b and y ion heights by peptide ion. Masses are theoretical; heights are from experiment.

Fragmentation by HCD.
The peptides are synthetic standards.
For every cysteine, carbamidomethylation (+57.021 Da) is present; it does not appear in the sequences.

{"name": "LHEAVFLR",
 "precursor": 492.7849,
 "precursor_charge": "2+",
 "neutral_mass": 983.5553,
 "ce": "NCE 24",
 "masses": [175.119, 251.150, 380.193, 435.271, 436.243, 451.230, 534.340, 550.298, 605.377, 734.420, 871.478],
 "heights": [40, 679, 160, 50, 999, 40, 60, 20, 190, 599, 10],
 "ann": ["y1", "b2", "b3", "y3", "y7^2", "b4", "y4", "b5", "y5", "y6", "y7"]}

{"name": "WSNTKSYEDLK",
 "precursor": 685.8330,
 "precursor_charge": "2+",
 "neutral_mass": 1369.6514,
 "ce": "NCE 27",
 "masses": [147.113, 260.197, 274.119, 375.224, 388.162, 489.209, 504.266, 549.277, 556.238, 592.793, 617.304, 667.330, 704.336, 754.362, 882.457, 983.504, 996.442, 1097.547, 1111.469, 1184.579, 1224.553],
 "heights": [344, 999, 138, 138, 34, 103, 69, 310, 69, 448, 69, 138, 34, 413, 241, 172, 69, 241, 551, 172, 138],
 "ann": ["y1", "y2", "b2", "y3", "b3", "b4", "y4", "y9^2", "b9^2", "y10^2", "b5", "y5", "b6", "y6", "y7", "y8", "b8", "y9", "b9", "y10", "b10"]}

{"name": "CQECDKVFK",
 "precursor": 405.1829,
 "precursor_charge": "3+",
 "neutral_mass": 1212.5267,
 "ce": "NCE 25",
 "masses": [147.113, 197.128, 261.176, 289.096, 294.181, 318.689, 393.250, 398.705, 411.149, 418.139, 460.684, 463.226, 521.345, 527.255, 534.218, 578.170, 636.372, 693.197, 796.402, 821.292, 920.360, 925.445],
 "heights": [723, 103, 172, 413, 620, 207, 448, 689, 34, 207, 172, 999, 207, 276, 138, 69, 172, 138, 69, 138, 103, 34],
 "ann": ["y1", "y3^2", "y4^2", "b2", "y2", "y5^2", "y3", "y6^2", "b6^2", "b3", "b7^2", "y7^2", "y4", "y8^2", "b8^2", "b4", "y5", "b5", "y6", "b6", "b7", "y7"]}

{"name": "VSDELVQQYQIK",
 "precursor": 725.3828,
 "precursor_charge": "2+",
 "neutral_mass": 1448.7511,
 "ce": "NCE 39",
 "masses": [147.113, 187.108, 260.197, 302.135, 388.255, 431.177, 544.261, 551.319, 632.333, 643.330, 679.377, 771.388, 807.436, 906.504, 1019.588, 1148.631, 1263.658, 1350.690],
 "heights": [619, 480, 749, 699, 500, 500, 320, 999, 100, 130, 370, 40, 509, 589, 130, 40, 50, 40],
 "ann": ["y1", "b2", "y2", "b3", "y3", "b4", "b5", "y4", "y10^2", "b6", "y5", "b7", "y6", "y7", "y8", "y9", "y10", "y11"]}

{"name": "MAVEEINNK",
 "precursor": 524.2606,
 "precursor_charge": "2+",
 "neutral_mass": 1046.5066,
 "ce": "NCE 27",
 "masses": [147.113, 203.085, 261.156, 302.153, 375.199, 423.222, 431.196, 458.740, 488.283, 560.238, 617.325, 673.323, 746.368, 845.436, 916.473],
 "heights": [20, 969, 50, 260, 170, 280, 60, 30, 170, 50, 410, 20, 929, 999, 529],
 "ann": ["y1", "b2", "y2", "b3", "y3", "y7^2", "b4", "y8^2", "y4", "b5", "y5", "b6", "y6", "y7", "y8"]}

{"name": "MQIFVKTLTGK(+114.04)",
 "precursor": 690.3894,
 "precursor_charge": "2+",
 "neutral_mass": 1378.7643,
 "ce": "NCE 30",
 "masses": [260.106, 261.156, 318.177, 373.190, 419.225, 504.298, 520.259, 532.309, 560.840, 619.327, 624.869, 633.357, 747.422, 761.452, 848.470, 860.520, 961.554, 1007.588, 1062.602, 1119.623, 1120.672, 1248.731],
 "heights": [999, 230, 220, 270, 150, 20, 80, 60, 40, 60, 20, 240, 20, 240, 50, 260, 40, 500, 30, 20, 400, 10],
 "ann": ["b2", "y1", "y2", "b3", "y3", "y8^2", "b4", "y4", "y9^2", "b5", "y10^2", "y5", "b6", "y6", "b7", "y7", "b8", "y8", "b9", "b10", "y9", "y10"]}

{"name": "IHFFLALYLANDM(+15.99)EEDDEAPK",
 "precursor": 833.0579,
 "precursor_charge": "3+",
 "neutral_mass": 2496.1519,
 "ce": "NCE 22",
 "masses": [147.113, 244.166, 251.150, 315.203, 503.281, 559.823, 654.748, 690.267, 729.408, 746.809, 842.492, 847.916, 1005.556, 1091.985, 1118.640, 1127.504, 1189.677, 1194.447, 1308.490, 1379.527],
 "heights": [183, 900, 98, 197, 661, 563, 197, 197, 183, 169, 872, 127, 999, 436, 380, 478, 211, 450, 520, 478],
 "ann": ["y1", "y2", "b2", "y3", "b8^2", "b9^2", "y11^2", "y12^2", "b6", "y13^2", "b7", "b14^2", "b8", "b18^2", "b9", "b19^2", "b10", "y10", "y11", "y12"]}

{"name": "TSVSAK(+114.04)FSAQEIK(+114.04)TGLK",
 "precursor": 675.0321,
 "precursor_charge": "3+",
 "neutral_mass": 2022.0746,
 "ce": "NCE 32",
 "masses": [147.113, 159.113, 189.087, 260.197, 317.218, 375.187, 387.248, 418.266, 660.404, 668.367, 688.362, 773.488, 789.436, 824.954, 835.431, 868.471, 882.450, 902.531, 918.005, 961.521, 993.500, 1030.589, 1101.626, 1188.658, 1335.727],
 "heights": [410, 350, 939, 120, 360, 170, 70, 789, 999, 70, 110, 689, 569, 310, 110, 649, 270, 909, 260, 90, 80, 509, 450, 969, 849],
 "ann": ["y1", "y3^2", "b2", "y2", "y3", "b4", "y6^2", "y4", "y5", "y11^2", "b6", "y6", "y12^2", "y13^2", "b7", "y14^2", "b15^2", "y7", "y15^2", "y16^2", "b9", "y8", "y9", "y10", "y11"]}

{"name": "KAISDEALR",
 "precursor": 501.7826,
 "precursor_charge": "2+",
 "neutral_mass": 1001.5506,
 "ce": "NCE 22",
 "masses": [175.119, 200.139, 313.223, 359.240, 400.255, 402.217, 488.283, 515.282, 603.310, 690.342, 715.362, 803.426, 828.446, 874.463],
 "heights": [97, 256, 231, 61, 37, 24, 256, 195, 110, 536, 24, 694, 61, 999],
 "ann": ["y1", "b2", "b3", "y3", "b4", "y7^2", "y4", "b5", "y5", "y6", "b7", "y7", "b8", "y8"]}

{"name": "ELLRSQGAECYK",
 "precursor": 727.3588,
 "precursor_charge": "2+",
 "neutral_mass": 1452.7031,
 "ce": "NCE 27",
 "masses": [147.113, 243.134, 310.176, 356.218, 428.238, 470.207, 492.759, 512.319, 549.753, 572.774, 599.249, 599.351, 606.296, 654.306, 662.838, 670.286, 784.431, 855.468, 942.399, 984.511, 1098.500, 1144.542, 1211.584, 1307.605],
 "heights": [519, 190, 679, 30, 50, 679, 100, 190, 60, 120, 190, 60, 200, 60, 490, 80, 110, 330, 270, 999, 60, 739, 50, 509],
 "ann": ["y1", "b2", "y2", "b3", "b8^2", "y3", "b9^2", "b4", "y9^2", "b10^2", "y4", "b5", "y10^2", "b11^2", "y11^2", "y5", "b7", "b8", "y8", "b9", "y9", "b10", "y10", "b11"]}

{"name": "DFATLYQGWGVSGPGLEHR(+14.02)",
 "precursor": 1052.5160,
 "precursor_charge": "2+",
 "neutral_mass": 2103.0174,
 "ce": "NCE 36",
 "masses": [189.135, 263.103, 326.194, 334.140, 435.187, 455.236, 548.271, 722.394, 779.416, 866.448, 965.516, 1022.538, 1208.617, 1265.639, 1393.697, 1556.760],
 "heights": [539, 659, 509, 380, 360, 110, 80, 220, 370, 709, 210, 959, 310, 999, 440, 310],
 "ann": ["y1", "b2", "y2", "b3", "b4", "y3", "b5", "y6", "y7", "y8", "y9", "y10", "y11", "y12", "y13", "y14"]}